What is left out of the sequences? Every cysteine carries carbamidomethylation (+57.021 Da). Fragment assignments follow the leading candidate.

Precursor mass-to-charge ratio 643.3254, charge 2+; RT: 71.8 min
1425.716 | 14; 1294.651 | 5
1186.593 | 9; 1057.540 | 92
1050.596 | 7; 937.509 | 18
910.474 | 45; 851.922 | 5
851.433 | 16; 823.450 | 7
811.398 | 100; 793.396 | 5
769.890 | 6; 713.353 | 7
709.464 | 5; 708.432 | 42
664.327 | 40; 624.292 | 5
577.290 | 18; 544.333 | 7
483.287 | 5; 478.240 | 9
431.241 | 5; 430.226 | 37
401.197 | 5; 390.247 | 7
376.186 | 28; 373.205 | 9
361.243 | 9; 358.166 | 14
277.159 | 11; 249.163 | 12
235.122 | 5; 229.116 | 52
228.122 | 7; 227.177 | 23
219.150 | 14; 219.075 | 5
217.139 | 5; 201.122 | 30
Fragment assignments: y3 (373.205) | y4 (430.226) | y5 (577.290) | y6 (664.327) | y7 (811.398) | y8 (910.474) | y9 (1057.540) | y10 (1186.593) | b2 (229.116) | b3 (376.186) | y7-H2O (793.396) | a2 (201.122)
Match: VEFVFSFGPEK
How sure: secure, 99%
Other candidates: none in contention
Modifications: none | Chemical formula: C63H88N12O17 | Precursor mass error: -2.2 ppm | Bonds covered: 8 of 10 | Measured neutral mass: 1284.636 Da | Stretches of unproven order: P9-K11

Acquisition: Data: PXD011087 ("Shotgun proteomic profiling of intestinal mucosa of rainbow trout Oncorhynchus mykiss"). The specimen is from Oncorhynchus mykiss. Conditions of this sample: material: posterior intestinal mucosa; treatment: mock exposure (sterile tryptic soya broth); time: 3 days post exposure; extract: FASP tryptic digest. Enzymatic digestion was performed using trypsin. Acquisition instrument: TripleTOF 5600.